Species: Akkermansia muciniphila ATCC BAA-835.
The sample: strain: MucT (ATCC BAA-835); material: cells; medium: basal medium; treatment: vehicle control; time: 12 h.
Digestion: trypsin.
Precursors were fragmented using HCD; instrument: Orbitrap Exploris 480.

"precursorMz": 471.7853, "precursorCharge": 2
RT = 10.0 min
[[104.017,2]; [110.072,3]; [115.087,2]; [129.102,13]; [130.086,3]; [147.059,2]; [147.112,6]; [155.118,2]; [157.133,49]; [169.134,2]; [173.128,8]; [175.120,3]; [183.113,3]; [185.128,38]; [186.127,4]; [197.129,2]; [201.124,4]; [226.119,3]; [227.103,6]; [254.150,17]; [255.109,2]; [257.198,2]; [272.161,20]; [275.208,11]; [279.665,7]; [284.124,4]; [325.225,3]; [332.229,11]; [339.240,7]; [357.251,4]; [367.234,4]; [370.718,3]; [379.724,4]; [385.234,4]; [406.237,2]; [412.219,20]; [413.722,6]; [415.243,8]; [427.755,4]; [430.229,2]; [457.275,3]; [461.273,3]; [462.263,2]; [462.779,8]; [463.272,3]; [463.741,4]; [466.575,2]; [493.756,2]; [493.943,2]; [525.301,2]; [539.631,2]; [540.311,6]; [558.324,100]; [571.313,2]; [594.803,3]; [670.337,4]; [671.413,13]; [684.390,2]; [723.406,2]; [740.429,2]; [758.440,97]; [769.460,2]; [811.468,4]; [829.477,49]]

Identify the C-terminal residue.
K = lysine.

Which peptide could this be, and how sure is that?
LASLPEGKK
Confidence: 99%

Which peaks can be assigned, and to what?
y1 +K at 147.112; y2 +K at 275.208; y3 +G at 332.229; y4 +E at 461.273; y5 +P at 558.324; y5++ at 279.665; y6 +L at 671.413; y7 +S at 758.440; y7++ at 379.724; y8 +A at 829.477; y8++ at 415.243; b2 +LA at 185.128; b3 +S at 272.161; y1-H2O at 129.102; y1-NH3 at 130.086; y2-H2O at 257.198; y5-H2O at 540.311; y7-H2O at 740.429; y7-H2O++ at 370.718; y8-H2O at 811.468; y8-H2O++ at 406.237; b3-H2O at 254.150; b4-H2O at 367.234; a2 at 157.133; prec-H2O++ at 462.779; prec-NH3++ at 463.272; internal SL-CO at 173.128; internal SL-H2O at 183.113; internal SL at 201.124; internal PE at 227.103; internal PEG at 284.124; internal PEGK at 412.219

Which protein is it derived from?
HlyD family efflux transporter periplasmic adaptor subunit (Amuc_0359, B2UMZ2), residues 330 to 338.

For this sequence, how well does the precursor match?
The calculated value is m/z 471.7846, and the resulting error is +1.6 ppm.